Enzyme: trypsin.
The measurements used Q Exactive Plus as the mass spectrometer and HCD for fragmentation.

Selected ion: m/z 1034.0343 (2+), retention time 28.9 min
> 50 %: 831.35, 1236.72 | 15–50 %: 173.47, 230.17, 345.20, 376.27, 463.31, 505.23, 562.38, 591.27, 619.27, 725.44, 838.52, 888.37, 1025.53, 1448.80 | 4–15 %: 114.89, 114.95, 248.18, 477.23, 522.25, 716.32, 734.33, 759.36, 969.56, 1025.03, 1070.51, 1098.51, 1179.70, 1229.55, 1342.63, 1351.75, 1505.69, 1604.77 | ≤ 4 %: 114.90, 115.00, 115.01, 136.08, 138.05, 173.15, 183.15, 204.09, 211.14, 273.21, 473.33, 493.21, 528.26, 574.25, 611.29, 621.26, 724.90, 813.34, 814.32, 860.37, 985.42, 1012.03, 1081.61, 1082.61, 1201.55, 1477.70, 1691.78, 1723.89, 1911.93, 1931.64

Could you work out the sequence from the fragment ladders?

The precursor m/z of 1034.0343 at charge 2+ translates to a neutral mass of 2066.054 Da.

For the y series, read from the C-terminus and start from water plus a proton (19.018):
y1 376.27: +357.25 = K(+229.16)
y2 463.31: +87.04 = S
y3 562.38: +99.07 = V
y4 725.44: +163.06 = Y
y5 838.52: +113.08 = L/I
y6 969.56: +131.04 = M
y8 1179.70: +210.14 = a gap (could be L/I + P, in either order)
y9 1236.72: +57.02 = G
y10 1351.75: +115.03 = maybe D
y11 1448.80: +97.05 = P
Difference between MH+ and the last y ion: 618.26 = unidentified residues

b ladder (N-terminus first), start = proton (1.007):
b1 345.20: +344.19 = D with the terminal +229.16
b2 505.23: +160.03 = C(+57.02)
b3 619.27: +114.04 = N
b4 716.32: +97.05 = P
b5 831.35: +115.03 = maybe D
b6 888.37: +57.02 = G
b7 985.42: +97.05 = P
b8 1098.51: +113.09 = L/I
b9 1229.55: +131.04 = M
b10 1342.63: +113.08 = L/I
b11 1505.69: +163.06 = Y
b12 1604.77: +99.08 = V
b13 1691.78: +87.01 = S
Going from the last b ion to the whole peptide (MH+ minus water): 357.27 = K(+229.16)

Sequence with mass gaps: (tmt)-DC(cam)NP<115.03>GPLMLYVSK(tmt). Each L may be isoleucine.

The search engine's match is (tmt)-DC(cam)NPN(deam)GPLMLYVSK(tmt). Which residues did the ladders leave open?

N(deam) weighs 115.027, for the gap of 115.03.
Its calculated mass is 2066.058 Da, and the precursor gives 2066.054.

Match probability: 99%
What each peak is: 831.35 b5; 1236.72 y9; 619.27 b3; 230.17 whole tag; 463.31 y2; 725.44 y4; 562.38 y3; 1448.80 y11; 376.27 y1; 888.37 b6; 591.27 a3; 1025.53 p-NH3(2+); 345.20 b1; 838.52 y5; 505.23 b2; 1179.70 y8; 1098.51 b8; 1229.55 b9; 969.56 y6; 1025.03 p-H2O(2+); 716.32 b4; 1342.63 b10; 477.23 a2; 1505.69 b11; 1604.77 b12; 1351.75 y10; 1070.51 a8; 860.37 a6; 1201.55 a9; 611.29 internal PN(deam)GPLM; 1477.70 a11; 136.08 Imm-Y; 211.14 internal PL; 814.32 b5-NH3; 1691.78 b13; 985.42 b7; 813.34 b5-H2O; 183.15 internal PL-CO; 724.90 y11(2+)